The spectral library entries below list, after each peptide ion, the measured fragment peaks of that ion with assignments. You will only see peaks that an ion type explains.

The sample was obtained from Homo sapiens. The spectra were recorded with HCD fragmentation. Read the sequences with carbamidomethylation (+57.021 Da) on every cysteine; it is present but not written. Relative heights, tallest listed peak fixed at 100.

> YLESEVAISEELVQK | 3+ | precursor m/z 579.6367
129.102 / 7 y1-H2O | 130.086 / 4 y1-NH3 | 136.076 / 33 imm. Y | 147.112 / 9 y1 | 173.128 / 5 IS-CO internal
189.086 / 18 ES-CO internal | 199.071 / 4 ES-H2O internal | 201.123 / 6 IS internal | 217.082 / 27 ES internal | 228.133 / 7 VQ internal
243.133 / 5 LE internal | 249.159 / 26 a2 | 257.160 / 14 y2-H2O | 258.145 / 25 y2-NH3 | 259.094 / 6 EE internal
275.170 / 24 y2 | 277.154 / 14 b2 | 316.149 / 4 SEV internal | 328.114 / 7 ESE-H2O internal | 346.125 / 24 ESE internal
374.239 / 23 y3 | 406.193 / 6 b3 | 459.208 / 16 LESE internal | 487.326 / 5 y4 | 604.257 / 7 b5-H2O
616.367 / 31 y5 | 622.274 / 8 b5 | 693.341 / 5 a6 | 721.336 / 9 b6 | 745.409 / 33 y6
792.380 / 12 b7 | 832.439 / 100 y7 | 945.529 / 17 y8 | 1016.560 / 7 y9
Confidence in the match: firm, 99%